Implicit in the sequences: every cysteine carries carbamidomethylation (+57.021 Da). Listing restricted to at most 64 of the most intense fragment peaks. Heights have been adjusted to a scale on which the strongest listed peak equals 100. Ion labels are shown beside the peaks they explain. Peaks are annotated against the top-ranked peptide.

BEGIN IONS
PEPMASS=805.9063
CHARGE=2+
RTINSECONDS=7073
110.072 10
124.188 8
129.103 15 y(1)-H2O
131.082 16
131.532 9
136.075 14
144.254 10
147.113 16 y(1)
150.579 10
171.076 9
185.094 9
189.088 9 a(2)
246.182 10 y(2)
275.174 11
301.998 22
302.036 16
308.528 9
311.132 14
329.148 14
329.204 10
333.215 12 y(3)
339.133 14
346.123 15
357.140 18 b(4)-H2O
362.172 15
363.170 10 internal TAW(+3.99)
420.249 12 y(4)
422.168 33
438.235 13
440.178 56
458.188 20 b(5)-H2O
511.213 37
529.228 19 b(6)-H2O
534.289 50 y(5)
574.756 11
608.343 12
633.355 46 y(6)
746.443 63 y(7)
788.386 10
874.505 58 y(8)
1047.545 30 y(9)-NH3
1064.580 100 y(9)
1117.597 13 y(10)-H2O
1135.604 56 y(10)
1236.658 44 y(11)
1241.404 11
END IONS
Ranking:
- ESGTTAW(+3.99)QLVNSSVK	90%
Mods: oxidation to kynurenine on W7; Formula: C68H111N19O26; Theoretical neutral mass: 1609.7948 Da; Mass error: +2.0 ppm; From protein: Titin (TTN, Q8WZ42); Position in protein: 29709-29723; Protein's organism: Homo sapiens; Observed mass: 1609.798 Da

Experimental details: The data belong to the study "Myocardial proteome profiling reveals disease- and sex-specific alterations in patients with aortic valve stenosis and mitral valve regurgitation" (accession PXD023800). This one is from Homo sapiens. Conditions of this sample: run type: pooled QC; method: Q Exactive HF-X, label-free data-dependent acquisition, unfractionated. Digestion protease: trypsin. These are HCD spectra.